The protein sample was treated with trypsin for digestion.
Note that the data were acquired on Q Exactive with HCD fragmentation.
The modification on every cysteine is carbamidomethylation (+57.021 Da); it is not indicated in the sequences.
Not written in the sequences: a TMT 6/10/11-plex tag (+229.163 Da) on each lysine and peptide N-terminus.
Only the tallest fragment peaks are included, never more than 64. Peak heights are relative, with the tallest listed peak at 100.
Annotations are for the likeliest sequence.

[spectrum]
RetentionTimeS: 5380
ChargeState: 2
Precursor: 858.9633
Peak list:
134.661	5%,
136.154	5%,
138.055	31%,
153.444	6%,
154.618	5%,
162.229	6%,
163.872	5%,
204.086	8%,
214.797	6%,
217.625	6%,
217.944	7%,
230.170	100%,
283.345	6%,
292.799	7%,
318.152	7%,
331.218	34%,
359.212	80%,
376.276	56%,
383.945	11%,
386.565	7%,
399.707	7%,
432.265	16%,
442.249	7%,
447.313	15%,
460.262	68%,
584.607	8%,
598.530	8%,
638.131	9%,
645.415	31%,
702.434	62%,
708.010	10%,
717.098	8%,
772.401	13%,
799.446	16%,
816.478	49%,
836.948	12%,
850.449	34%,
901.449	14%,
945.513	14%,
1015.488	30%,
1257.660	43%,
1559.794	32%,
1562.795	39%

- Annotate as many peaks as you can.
  y1 376.276, y2 447.313, y4 645.415, y5 702.434, y6 816.478, y7 945.513, y10 1257.660, b1 359.212, b2 460.262, b5 772.401, b6 901.449, b7 1015.488, y6-NH3 799.446, b2-H2O 442.249, a1 331.218, a2 432.265, parent-NH3++ 850.449, whole tag 230.170

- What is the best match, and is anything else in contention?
  ETPSQENGPTAK
ID confidence: high, 99%

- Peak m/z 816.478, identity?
  The m/z 816.478 peak is y6, meaning the last 6 residues (NGPTAK), charge 1+.

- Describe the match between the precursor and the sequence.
  We calculate m/z 858.9621, so the error is +1.4 ppm.